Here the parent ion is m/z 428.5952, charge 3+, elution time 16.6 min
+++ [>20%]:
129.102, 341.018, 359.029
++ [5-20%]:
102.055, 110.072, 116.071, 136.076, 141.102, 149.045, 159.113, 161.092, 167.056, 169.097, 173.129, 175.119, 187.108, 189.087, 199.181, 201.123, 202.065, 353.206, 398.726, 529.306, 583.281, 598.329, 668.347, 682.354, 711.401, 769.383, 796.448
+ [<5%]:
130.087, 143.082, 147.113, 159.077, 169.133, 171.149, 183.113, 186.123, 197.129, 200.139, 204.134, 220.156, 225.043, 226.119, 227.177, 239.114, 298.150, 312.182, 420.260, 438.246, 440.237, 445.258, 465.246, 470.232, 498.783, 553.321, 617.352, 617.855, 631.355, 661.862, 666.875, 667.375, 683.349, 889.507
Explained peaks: {"147.113": "y1", "204.134": "y2", "889.507": "y10", "445.258": "y10(2+)", "529.306": "y12(2+)", "353.206": "y12(3+)", "227.177": "b2", "711.401": "b8", "129.102": "y1-H2O", "130.087": "y1-NH3", "186.123": "y2-H2O", "187.108": "y2-NH3", "199.181": "a2"}
Best hit: IIPASTGAAKAVGK (probable, 90%)
Elemental formula: C57H102N16O17; Calculated monoisotopic mass: 1282.7609 Da; Error: +2.2 ppm; Intensity explained: 24%; Bonds covered: 5 of 13; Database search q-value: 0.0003; Order not shown by the fragments: P3-A4, S5-A8, A9-V12

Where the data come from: The sample was taken from Siniperca chuatsi. The sample: material: fermented fish (Chouguiyu); treatment: spontaneous fermentation; time: 8 days fermentation; extract: peptide extract (0.01 M HCl, ethanol deproteinised). These peptides were analyzed without prior protease digestion. Spectra were acquired by HCD fragmentation; the instrument was Q Exactive HF.